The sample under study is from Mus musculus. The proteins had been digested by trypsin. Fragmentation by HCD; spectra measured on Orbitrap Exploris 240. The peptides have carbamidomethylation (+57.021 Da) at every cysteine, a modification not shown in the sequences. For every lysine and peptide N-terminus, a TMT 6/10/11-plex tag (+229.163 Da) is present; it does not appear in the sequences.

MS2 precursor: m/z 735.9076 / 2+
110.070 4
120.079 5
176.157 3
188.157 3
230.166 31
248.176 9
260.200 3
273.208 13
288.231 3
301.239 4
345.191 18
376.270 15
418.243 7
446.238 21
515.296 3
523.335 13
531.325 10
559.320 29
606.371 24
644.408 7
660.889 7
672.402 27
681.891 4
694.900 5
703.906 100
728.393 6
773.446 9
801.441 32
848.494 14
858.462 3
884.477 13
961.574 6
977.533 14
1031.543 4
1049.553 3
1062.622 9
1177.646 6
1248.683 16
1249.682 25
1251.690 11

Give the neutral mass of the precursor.
Applying (m/z − 1.00728) × 2 yields 1469.801 Da.

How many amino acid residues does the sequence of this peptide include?
8 amino acid residues.

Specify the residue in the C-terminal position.
K (lysine).

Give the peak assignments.
376.27 y1+ +K | 523.34 y2+ +F | 345.19 b1+ +D | 446.24 b2+ +T | 559.32 b3+ +L | 672.40 b4+ +L | 801.44 b5+ +E | 606.37 y3-CH4SO+ | 848.49 y5-CH4SO+ | 961.57 y6-CH4SO+ | 1062.62 y7-CH4SO+ | 884.48 b6-CH4SO+ | 1031.54 b7-CH4SO+ | 418.24 a2+ | 531.33 a3+ | 644.41 a4+ | 773.45 a5+ | 703.91 p-CH4SO++ | 120.08 imm F | 230.17 whole tag

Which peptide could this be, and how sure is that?
DTLLEM[Oxidation]FK - almost certain

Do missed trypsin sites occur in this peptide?
No site was missed.

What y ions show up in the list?
y1 and y2.